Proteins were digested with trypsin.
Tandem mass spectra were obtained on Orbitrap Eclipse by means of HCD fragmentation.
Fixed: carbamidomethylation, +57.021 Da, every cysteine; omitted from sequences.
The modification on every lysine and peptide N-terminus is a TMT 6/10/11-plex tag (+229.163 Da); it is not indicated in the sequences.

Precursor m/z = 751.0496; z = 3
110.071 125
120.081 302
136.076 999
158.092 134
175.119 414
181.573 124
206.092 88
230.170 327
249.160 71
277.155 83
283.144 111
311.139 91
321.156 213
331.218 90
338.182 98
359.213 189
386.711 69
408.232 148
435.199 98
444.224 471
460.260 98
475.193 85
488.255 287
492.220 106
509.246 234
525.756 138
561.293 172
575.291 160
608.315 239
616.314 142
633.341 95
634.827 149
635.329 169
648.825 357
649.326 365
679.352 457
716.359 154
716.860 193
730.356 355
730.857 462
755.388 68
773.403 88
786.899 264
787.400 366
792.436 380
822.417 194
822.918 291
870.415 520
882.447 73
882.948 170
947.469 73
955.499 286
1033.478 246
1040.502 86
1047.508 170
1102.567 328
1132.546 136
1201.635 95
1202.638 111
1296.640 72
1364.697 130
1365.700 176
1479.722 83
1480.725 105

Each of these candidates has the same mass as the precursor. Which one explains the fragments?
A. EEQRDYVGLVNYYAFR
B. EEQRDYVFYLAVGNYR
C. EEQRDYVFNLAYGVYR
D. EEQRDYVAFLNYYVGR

B (EEQRDYVFYLAVGNYR). The b and y ion matches total 13 for A, 24 for B, 17 for C and 13 for D.

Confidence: confident, 99%
Annotated peaks:
120.08	imm(F)
136.08	imm(Y)
158.09	y1-NH3
175.12	y1
230.17	tag ion
249.16	int. YL-CO
277.16	int. YL
283.14	int. FY-CO
311.14	int. FY
321.16	y2-NH3
331.22	a1
338.18	y2
359.21	b1
386.71	b4++
435.20	y3-NH3
444.22	b5++
460.26	a2
488.26	b2
492.22	y4-NH3
509.25	y4
525.76	b6++
575.29	b7++
608.32	y5
616.31	b3
648.83	b8++
649.33	b8++ 13C
679.35	y6
730.36	b9++
730.86	b9++ 13C
755.39	b4-NH3
786.90	b10++
787.40	b10++ 13C
792.44	y7
822.42	b11++
822.92	b11++ 13C
870.42	b5-NH3
882.45	y14++
955.50	y8
1033.48	b6-NH3
1102.57	y9
1132.55	b7-NH3
1201.64	y10
1202.64	y10 13C
1296.64	b8
1364.70	y11
1365.70	y11 13C
1479.72	y12
1480.73	y12 13C